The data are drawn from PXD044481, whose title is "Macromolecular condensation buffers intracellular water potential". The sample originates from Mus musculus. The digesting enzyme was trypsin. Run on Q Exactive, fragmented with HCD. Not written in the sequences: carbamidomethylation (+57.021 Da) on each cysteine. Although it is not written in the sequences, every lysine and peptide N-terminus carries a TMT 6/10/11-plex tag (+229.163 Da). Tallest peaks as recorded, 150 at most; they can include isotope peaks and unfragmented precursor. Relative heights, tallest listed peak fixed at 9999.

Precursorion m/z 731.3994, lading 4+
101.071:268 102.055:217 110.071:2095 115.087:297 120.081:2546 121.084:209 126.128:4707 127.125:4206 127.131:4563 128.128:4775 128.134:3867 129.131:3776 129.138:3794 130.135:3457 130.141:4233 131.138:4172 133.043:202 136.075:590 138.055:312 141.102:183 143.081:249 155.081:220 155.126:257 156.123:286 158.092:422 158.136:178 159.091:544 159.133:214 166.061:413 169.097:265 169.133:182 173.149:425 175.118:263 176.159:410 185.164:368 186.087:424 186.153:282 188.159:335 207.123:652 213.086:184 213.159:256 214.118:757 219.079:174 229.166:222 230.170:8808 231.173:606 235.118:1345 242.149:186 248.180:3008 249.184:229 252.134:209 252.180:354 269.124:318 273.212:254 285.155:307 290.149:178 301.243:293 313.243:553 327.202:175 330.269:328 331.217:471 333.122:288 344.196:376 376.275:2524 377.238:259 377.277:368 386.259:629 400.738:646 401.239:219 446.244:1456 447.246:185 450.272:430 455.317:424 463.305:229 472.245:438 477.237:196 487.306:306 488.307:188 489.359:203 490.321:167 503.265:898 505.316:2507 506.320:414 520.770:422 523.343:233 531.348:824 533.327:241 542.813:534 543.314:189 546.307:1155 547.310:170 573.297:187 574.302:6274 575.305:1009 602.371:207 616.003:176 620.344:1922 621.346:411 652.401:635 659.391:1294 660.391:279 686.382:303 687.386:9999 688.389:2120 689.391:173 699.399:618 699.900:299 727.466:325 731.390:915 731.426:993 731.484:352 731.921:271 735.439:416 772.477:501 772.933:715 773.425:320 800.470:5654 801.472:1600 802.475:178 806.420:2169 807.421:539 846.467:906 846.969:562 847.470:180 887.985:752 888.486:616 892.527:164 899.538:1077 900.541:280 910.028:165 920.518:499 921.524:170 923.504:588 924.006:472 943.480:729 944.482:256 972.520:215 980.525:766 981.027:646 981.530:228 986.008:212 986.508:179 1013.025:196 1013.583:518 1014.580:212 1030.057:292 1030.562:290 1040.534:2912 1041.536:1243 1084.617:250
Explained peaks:
m/z 102.06: immonium E
m/z 110.07: immonium H
m/z 120.08: immonium F
m/z 121.08: immonium F 13C
m/z 126.13: tag reporter
m/z 127.13: tag reporter
m/z 127.13: tag reporter
m/z 128.13: tag reporter
m/z 128.13: tag reporter
m/z 129.13: tag reporter
m/z 129.14: tag reporter
m/z 130.14: tag reporter
m/z 130.14: tag reporter
m/z 131.14: tag reporter
m/z 158.09: int NA-CO
m/z 159.09: immonium W
m/z 185.16: int LV-CO
m/z 186.09: int NA
m/z 207.12: int PH-CO
m/z 213.16: int LV
m/z 214.12: int VN
m/z 219.08: int AM(ox)
m/z 230.17: cleaved tag
m/z 231.17: cleaved tag 13C
m/z 235.12: int PH
m/z 242.15: int GAL
m/z 285.16: int VNA
m/z 327.20: int LVN
m/z 331.22: b1
m/z 333.12: int NAM(ox)
m/z 376.28: y1
m/z 377.28: y1 13C
m/z 446.24: b2
m/z 447.25: b2 13C
m/z 455.32: int KP
m/z 472.25: y5++
m/z 487.31: y2-H2O
m/z 488.31: y2-H2O 13C
m/z 503.27: b3
m/z 505.32: y2
m/z 506.32: y2 13C
m/z 520.77: y6++
m/z 546.31: a4
m/z 547.31: a4 13C
m/z 574.30: b4
m/z 575.31: b4 13C
m/z 620.34: y3
m/z 621.35: y3 13C
m/z 652.40: int FFK
m/z 659.39: a5
m/z 660.39: a5 13C
m/z 687.39: b5
m/z 688.39: b5 13C
m/z 689.39: b5 13C2
m/z 699.40: y7++
m/z 699.90: y7++ 13C
m/z 772.48: a6
m/z 772.93: y8++
m/z 800.47: b6
m/z 801.47: b6 13C
m/z 802.48: b6 13C2
m/z 806.42: y4
m/z 807.42: y4 13C
m/z 846.47: y9++
m/z 846.97: y9++ 13C
m/z 847.47: y9++ 13C2
m/z 899.54: b7
m/z 900.54: b7 13C
m/z 943.48: y5
m/z 944.48: y5 13C
m/z 1013.58: b8
m/z 1014.58: b8 13C
m/z 1040.53: y6
m/z 1041.54: y6 13C
m/z 1084.62: b9
Likeliest peptide: TDGALLVNAM(ox)FFKPHWDEK [0.99]
Precursor mass error: -1.1 ppm
Matched intensity: 81%
Backbone bonds with an ion: 18 of 18
Source protein: Serpin H1 (Serpinh1, P19324)
Residues the ladder does not order: none